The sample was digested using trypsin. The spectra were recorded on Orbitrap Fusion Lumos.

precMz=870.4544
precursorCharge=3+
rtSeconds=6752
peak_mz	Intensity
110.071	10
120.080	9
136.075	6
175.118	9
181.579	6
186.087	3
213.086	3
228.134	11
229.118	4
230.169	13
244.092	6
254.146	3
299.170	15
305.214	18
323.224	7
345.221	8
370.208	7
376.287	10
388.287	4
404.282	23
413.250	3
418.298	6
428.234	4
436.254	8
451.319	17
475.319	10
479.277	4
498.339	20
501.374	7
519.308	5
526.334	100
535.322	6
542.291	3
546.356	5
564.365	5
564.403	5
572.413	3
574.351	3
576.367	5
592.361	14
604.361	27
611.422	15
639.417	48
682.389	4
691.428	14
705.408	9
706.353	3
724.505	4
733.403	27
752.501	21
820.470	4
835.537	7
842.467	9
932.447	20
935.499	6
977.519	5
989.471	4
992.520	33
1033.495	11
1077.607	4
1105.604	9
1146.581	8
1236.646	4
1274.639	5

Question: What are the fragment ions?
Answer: y1 175.118 | tag ion 305.214 | y3 345.221 | b2 479.277 | a3 564.365 | b3-H2O 574.351 | b3 592.361 | b4 691.428 | y6 706.353 | b5 820.470 | y8 932.447 | b6 935.499 | b7 992.520 | y9 1033.495 | a8 1077.607 | b8 1105.604 | y10 1146.581 | b9 1236.646 | y11 1274.639

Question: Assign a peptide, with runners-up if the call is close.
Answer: {"(tmtpro)-SSIVEDGLMVQITPETMEGLR": 0.99}